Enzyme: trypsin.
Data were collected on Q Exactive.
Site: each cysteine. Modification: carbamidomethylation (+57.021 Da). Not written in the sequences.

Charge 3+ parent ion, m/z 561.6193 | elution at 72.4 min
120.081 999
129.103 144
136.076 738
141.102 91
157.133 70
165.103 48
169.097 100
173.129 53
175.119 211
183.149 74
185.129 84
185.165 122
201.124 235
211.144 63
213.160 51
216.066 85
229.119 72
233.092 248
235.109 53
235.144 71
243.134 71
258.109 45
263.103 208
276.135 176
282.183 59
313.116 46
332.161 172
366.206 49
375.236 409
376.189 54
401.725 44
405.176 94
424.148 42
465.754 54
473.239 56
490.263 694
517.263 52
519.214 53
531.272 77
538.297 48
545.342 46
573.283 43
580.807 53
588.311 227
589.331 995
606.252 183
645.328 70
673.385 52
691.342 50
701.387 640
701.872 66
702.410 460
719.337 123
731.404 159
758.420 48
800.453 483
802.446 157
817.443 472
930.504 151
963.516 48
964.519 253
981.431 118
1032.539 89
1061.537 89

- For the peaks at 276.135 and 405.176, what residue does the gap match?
  Here the gap is 129.041, a match for glutamate (E) with its residue mass of 129.043.

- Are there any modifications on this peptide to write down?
  No, none to report.

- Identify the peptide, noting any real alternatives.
  FQENSLFDIVDSIR 99%

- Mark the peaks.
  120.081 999 Imm-F
129.103 144 ?
136.076 738 ?
141.102 91 ?
157.133 70 ?
165.103 48 ?
169.097 100 ?
173.129 53 SL-CO internal
175.119 211 y(1)
183.149 74 ?
185.129 84 ?
185.165 122 IV-CO internal
201.124 235 SL internal
211.144 63 ?
213.160 51 IV internal
216.066 85 ?
229.119 72 DI internal
233.092 248 ?
235.109 53 FD-CO internal
235.144 71 ?
243.134 71 ?
258.109 45 QE internal
263.103 208 FD internal
276.135 176 b(2)
282.183 59 ?
313.116 46 ?
332.161 172 ?
366.206 49 ?
375.236 409 y(3)
376.189 54 LFD internal
401.725 44 ?
405.176 94 b(3)
424.148 42 ?
465.754 54 ?
473.239 56 y(4)-NH3
490.263 694 y(4)
517.263 52 ?
519.214 53 ?
531.272 77 ?
538.297 48 ?
545.342 46 ?
573.283 43 ?
580.807 53 ?
588.311 227 ?
589.331 995 y(5)
606.252 183 b(5)
645.328 70 ?
673.385 52 ?
691.342 50 a(6)
701.387 640 ?
701.872 66 ?
702.410 460 y(6)
719.337 123 b(6)
731.404 159 ?
758.420 48 ?
800.453 483 ?
802.446 157 ?
817.443 472 y(7)
930.504 151 ?
963.516 48 ?
964.519 253 y(8)
981.431 118 b(8)
1032.539 89 ?
1061.537 89 ?

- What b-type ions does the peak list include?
  b2, b3, b5, b6 and b8.

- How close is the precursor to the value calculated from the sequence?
  Theory gives m/z 561.6177; the error is then +2.9 ppm.